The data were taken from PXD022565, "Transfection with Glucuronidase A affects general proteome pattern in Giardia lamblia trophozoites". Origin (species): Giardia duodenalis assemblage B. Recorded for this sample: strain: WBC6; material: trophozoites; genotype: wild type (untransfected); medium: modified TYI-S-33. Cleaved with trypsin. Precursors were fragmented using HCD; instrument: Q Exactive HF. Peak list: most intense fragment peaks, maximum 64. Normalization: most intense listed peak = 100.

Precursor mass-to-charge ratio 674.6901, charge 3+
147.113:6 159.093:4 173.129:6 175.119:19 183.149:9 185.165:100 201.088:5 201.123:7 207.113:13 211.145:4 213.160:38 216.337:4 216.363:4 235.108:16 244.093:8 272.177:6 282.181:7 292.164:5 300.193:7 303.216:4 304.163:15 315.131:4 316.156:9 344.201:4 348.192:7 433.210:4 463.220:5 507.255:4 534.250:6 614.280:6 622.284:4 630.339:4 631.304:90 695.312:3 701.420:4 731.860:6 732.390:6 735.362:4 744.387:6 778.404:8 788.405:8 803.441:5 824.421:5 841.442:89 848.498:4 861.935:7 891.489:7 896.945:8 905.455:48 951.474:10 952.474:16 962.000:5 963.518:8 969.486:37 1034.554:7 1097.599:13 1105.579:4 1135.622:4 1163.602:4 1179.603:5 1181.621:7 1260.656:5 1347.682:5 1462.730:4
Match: VISFLDSYKQPLPTEER - 0.99
Precursor error: +0.7 ppm; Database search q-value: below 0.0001; Observed mass: 2021.048 Da; Residues whose order the peaks leave open: none
Peak labels:
173.129	int IS-CO
175.119	y1
183.149	int PL-CO
185.165	a2
201.123	int IS
207.113	int SF-CO
211.145	int PL
213.160	b2
235.108	int SF
282.181	b3-H2O
292.164	int YK
300.193	b3
304.163	y2
316.156	y5^2
348.192	int ISF
433.210	y3
463.220	int SFLD
507.255	int SYKQ
534.250	y4
614.280	y5-NH3
631.304	y5
731.860	y12^2
744.387	y6
788.405	y13^2
824.421	y7-NH3
841.442	y7
861.935	y14^2
896.945	y15-NH3^2
905.455	y15^2
951.474	y8-H2O
952.474	y8-NH3
962.000	y16^2
969.486	y8
1097.599	y9
1163.602	b10-H2O
1181.621	b10
1260.656	y10
1347.682	y11
1462.730	y12